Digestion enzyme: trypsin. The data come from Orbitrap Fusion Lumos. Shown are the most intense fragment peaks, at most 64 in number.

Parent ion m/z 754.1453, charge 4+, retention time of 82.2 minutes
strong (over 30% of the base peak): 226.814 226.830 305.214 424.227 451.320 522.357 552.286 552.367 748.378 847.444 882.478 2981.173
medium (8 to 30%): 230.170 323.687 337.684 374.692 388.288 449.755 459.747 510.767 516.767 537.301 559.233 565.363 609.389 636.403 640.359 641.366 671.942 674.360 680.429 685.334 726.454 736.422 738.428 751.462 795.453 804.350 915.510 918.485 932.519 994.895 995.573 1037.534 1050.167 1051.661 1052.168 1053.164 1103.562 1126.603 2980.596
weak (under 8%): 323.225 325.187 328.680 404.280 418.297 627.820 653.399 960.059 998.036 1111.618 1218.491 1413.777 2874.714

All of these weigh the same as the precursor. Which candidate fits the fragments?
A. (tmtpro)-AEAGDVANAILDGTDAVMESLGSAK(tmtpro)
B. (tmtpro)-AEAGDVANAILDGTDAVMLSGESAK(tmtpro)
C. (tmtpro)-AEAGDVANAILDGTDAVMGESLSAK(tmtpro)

(tmtpro)-AEAGDVANAILDGTDAVMLSGESAK(tmtpro), candidate B. b and y ion matches: 9 for A, 12 for B and 9 for C.

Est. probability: 0.99
Ions assigned: [(305.214, "whole tag"), (451.320, "y1"), (522.357, "y2"), (609.389, "y3"), (738.428, "y4"), (748.378, "b5"), (795.453, "y5"), (847.444, "b6"), (882.478, "y6"), (918.485, "b7"), (995.573, "y7"), (1103.562, "b9"), (1126.603, "y8")]